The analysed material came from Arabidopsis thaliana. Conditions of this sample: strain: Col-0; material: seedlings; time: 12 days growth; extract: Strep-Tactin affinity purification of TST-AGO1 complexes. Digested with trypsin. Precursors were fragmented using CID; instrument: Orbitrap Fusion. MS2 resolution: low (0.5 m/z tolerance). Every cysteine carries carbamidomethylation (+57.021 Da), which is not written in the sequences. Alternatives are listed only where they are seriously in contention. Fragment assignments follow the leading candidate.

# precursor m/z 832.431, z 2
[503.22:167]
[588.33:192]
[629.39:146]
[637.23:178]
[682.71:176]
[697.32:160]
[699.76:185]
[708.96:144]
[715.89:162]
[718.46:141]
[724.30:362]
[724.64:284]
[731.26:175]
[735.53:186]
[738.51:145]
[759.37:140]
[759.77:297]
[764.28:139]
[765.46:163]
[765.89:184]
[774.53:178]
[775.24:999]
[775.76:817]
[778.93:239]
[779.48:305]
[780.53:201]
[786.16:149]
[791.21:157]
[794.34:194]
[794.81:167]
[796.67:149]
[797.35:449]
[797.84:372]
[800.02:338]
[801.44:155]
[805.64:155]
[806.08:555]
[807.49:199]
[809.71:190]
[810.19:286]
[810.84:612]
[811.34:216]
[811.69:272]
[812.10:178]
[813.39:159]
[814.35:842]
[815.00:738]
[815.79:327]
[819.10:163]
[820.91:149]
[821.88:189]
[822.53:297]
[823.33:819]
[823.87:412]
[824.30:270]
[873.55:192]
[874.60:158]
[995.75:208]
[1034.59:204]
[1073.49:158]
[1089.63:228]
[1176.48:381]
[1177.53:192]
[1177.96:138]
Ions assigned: 775.24 (y14^2), 823.33 (p-H2O^2), 1176.48 (y10), 724.30 (y13^2), 1089.63 (y9), 1177.53 (y10 iso1), 873.55 (y7), 791.21 (b8), 759.37 (y6)
Assignment: DTTGLSSENTELKLR [0.90]
Mods: none
Elemental formula: C68H118N20O28
Backbone bonds with an ion: 6 of 14
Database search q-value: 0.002
Precursor neutral mass: 1662.847 Da
Order not shown by the fragments: T3-L5, S7-E8, T10-R15